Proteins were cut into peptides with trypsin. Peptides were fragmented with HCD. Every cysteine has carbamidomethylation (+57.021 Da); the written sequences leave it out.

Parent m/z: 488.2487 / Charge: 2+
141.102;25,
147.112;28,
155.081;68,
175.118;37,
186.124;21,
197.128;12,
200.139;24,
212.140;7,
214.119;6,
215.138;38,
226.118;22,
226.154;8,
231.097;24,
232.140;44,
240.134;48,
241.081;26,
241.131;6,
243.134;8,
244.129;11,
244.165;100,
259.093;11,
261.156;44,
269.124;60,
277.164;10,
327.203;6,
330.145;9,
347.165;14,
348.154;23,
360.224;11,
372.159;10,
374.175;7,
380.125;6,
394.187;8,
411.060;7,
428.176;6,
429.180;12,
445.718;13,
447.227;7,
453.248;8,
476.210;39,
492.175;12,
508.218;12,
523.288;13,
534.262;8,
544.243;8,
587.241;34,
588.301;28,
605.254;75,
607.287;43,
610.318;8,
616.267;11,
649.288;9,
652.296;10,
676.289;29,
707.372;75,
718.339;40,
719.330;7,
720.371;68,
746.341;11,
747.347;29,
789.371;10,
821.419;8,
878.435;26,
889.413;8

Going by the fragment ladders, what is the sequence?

From precursor m/z 488.2487 and charge 2+, the neutral mass comes to 974.483 Da.

y ladder from the C-terminus, baseline water + proton = 19.018:
y1 147.112: +128.094 = K
y2 261.156: +114.044 = N
y3 360.224: +99.068 = V
y4 523.288: +163.064 = Y
y5 610.318: +87.030 = S
y6 707.372: +97.054 = P
y7 821.419: +114.047 = N
y8 878.435: +57.016 = G
Gap between the last y ion and the whole peptide (MH+): 97.06 = P

b fragments, read from the N-terminus, starting with one proton (1.007):
b2 155.081: +154.074 = tentatively G + P, order unknown
b3 269.124: +114.043 = N
b 616.267: +347.143 = an unresolved gap
Delta mass, final b ion to full peptide (MH+ minus water): 341.21 = an unresolved gap

Matched peptide: PGNPSYVNK. Calculated mass: 974.482 Da.

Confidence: 0.99
Peaks accounted for: y1 (147.112), b2 (155.081), a3 (241.131), y2-NH3 (244.129), y2 (261.156), b3 (269.124), internal-PSY-H2O (330.145), internal-PSY (348.154), y3 (360.224), y4 (523.288), y5 (610.318), b6 (616.267), y6 (707.372), y7 (821.419), y8 (878.435)